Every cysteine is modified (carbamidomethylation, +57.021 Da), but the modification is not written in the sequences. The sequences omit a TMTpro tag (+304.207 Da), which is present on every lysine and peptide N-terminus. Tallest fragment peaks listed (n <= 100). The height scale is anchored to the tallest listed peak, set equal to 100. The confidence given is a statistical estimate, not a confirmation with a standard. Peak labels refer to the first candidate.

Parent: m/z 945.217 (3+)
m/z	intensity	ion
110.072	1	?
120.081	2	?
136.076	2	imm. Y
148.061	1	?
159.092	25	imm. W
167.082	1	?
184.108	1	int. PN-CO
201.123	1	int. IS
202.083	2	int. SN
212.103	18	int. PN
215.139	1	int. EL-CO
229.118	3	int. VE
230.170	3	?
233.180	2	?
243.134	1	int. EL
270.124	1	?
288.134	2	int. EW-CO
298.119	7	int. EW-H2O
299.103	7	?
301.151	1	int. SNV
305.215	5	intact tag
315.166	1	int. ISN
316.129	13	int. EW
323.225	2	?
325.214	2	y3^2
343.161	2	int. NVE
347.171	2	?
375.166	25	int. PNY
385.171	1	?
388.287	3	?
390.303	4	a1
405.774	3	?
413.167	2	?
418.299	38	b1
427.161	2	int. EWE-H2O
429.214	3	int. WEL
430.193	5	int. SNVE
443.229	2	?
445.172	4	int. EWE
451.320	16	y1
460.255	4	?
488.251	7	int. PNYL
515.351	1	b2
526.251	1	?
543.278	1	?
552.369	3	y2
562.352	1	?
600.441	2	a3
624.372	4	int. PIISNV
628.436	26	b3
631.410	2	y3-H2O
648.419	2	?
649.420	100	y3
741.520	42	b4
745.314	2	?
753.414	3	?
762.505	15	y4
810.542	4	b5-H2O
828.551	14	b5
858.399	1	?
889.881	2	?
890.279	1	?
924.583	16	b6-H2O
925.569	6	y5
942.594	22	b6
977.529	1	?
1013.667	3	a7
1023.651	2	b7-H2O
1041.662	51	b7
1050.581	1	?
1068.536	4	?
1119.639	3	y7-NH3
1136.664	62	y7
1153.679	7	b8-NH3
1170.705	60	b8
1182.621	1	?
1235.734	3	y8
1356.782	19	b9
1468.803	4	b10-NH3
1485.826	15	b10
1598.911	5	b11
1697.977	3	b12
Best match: IPIISNVEWELVPNYLPTK - 0.99
Modified residues: only the fixed ones | Calculated mass: 2832.6286 Da | Intensity explained: 92% | Bond coverage: 17 of 18 | Precursor neutral mass: 2832.629 Da | Order not shown by the fragments: P13-N14

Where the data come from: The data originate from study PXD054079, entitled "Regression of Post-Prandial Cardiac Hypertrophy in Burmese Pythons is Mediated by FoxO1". The material is from Python bivittatus. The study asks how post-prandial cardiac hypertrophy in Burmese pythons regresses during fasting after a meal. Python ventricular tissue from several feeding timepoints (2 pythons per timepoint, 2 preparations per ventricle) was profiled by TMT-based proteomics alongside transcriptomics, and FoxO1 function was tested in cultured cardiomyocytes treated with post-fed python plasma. The peptides come from proteins digested with trypsin. Spectra were acquired on Q Exactive HF-X. Where isotope peaks gave a fragment's charge, it was converted to its singly charged m/z.